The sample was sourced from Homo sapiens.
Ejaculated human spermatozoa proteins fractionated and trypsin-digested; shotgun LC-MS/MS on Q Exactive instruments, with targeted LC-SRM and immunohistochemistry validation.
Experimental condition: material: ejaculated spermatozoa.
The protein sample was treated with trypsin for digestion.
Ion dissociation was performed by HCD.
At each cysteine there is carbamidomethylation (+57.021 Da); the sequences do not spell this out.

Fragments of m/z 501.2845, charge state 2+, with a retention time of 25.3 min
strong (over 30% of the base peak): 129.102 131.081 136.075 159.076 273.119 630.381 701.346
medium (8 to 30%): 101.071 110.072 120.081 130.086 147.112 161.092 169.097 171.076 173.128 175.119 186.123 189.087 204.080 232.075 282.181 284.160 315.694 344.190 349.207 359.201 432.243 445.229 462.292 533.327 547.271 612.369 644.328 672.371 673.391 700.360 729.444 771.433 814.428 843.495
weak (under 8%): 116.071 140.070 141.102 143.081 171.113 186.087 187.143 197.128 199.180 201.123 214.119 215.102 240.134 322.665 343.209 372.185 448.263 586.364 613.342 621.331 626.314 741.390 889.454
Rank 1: SANVPALTTK
Confidence: secure, 99%
Precursor error: -0.9 ppm
Cleavages seen: 7 of 9
Measured neutral mass: 1000.554 Da
Residues whose order the peaks leave open: S1-A2
Interpreted peaks: 147.112 [y1] | 349.207 [y3] | 462.292 [y4] | 533.327 [y5] | 630.381 [y6] | 315.694 [y6++] | 729.444 [y7] | 843.495 [y8] | 159.076 [b2] | 273.119 [b3] | 372.185 [b4] | 129.102 [y1-H2O] | 130.086 [y1-NH3] | 612.369 [y6-H2O] | 131.081 [a2] | 344.190 [a4] | 282.181 [int PAL]